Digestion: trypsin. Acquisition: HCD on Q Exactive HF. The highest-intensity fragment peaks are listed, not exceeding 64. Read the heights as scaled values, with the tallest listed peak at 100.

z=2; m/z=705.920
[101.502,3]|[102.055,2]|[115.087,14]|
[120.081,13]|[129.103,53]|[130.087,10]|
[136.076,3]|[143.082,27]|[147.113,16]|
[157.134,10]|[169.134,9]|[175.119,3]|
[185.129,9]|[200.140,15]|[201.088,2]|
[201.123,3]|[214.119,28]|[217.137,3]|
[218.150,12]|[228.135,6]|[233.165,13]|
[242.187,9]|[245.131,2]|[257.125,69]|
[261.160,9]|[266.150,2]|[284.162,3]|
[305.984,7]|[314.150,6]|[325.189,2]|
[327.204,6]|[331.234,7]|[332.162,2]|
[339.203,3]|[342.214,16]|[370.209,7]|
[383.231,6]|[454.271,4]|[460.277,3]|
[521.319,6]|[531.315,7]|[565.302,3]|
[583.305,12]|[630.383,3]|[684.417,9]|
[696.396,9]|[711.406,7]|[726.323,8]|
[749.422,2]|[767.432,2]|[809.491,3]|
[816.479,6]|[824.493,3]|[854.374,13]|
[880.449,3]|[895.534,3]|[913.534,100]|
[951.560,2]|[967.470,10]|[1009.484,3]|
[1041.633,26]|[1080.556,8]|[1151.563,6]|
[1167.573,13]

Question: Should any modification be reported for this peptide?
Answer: Yes, this peptide has carbamylation on the N-terminus.

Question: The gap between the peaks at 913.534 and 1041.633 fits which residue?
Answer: Subtraction gives 128.099, which matches the residue mass of lysine (K) (128.095).

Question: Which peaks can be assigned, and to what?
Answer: immonium E = 102.055; a1+ = 115.087; y1-H2O+ = 129.103; y1-NH3+ = 130.087; b1+ = 143.082; y1+ = 147.113; LA-CO internal = 157.134; LA internal = 185.129; y2-H2O+ = 200.140; AE internal = 201.088; y2-NH3+ = 201.123; y2+ = 218.150; NI internal = 228.135; IK internal = 242.187; b2+ = 257.125; PSV-H2O internal = 266.150; PSV internal = 284.162; y3+ = 331.234; a3+ = 342.214; b3+ = 370.209; PSVV internal = 383.231; y4+ = 460.277; y10++ = 521.319; y5+ = 531.315; PSVVAE internal = 583.305; y6+ = 630.383; y8+ = 816.479; y9+ = 913.534; b9+ = 951.560; y10+ = 1041.633

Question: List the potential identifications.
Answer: {"[+43.0058]-VNIKPSVVAELAK": "90%"}

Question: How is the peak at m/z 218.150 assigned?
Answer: m/z 218.150 is due to y2+, that is, the last 2 residues (AK), charge 1+.